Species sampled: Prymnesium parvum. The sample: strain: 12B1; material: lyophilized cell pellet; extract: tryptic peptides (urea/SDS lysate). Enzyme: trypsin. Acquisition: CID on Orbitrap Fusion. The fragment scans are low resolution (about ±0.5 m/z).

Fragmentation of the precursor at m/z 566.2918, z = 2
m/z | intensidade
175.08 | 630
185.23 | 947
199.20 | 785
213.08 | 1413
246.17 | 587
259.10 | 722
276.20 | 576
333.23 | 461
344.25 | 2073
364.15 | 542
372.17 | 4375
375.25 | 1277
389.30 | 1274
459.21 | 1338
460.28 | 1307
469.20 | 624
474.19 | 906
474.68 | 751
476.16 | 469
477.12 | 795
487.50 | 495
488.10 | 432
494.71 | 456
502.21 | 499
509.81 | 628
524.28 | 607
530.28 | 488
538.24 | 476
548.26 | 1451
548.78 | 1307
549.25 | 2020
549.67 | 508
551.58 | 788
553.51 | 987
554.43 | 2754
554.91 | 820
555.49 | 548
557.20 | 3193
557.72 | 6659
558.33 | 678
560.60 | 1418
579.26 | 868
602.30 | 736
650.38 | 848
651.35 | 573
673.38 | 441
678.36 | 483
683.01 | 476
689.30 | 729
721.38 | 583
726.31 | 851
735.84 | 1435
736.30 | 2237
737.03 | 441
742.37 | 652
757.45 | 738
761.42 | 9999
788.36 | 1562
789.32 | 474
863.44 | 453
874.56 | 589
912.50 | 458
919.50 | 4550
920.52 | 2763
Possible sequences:
1. LVMDAQVEAR, 99%
Calculated mass: 1130.5754 Da | Backbone bonds with an ion: 8 of 9 | Protein match: Clp R domain-containing protein (AB1Y20_013221, A0AB34IN11) | Residues: 64-73 | Protein's organism: Prymnesium parvum | Precursor neutral mass: 1130.569 Da | Order not fixed by the main ion series: L1-V2
Peak identities: 557.72 p-H2O^2, 919.50 y8, 920.52 y8 13C, 344.25 b3, 788.36 y7, 213.08 b2, 459.21 b4, 375.25 y3, 185.23 a2, 474.19 y4, 757.45 b7, 602.30 y5, 175.08 y1, 246.17 y2, 530.28 b5, 789.32 y7 13C, 673.38 y6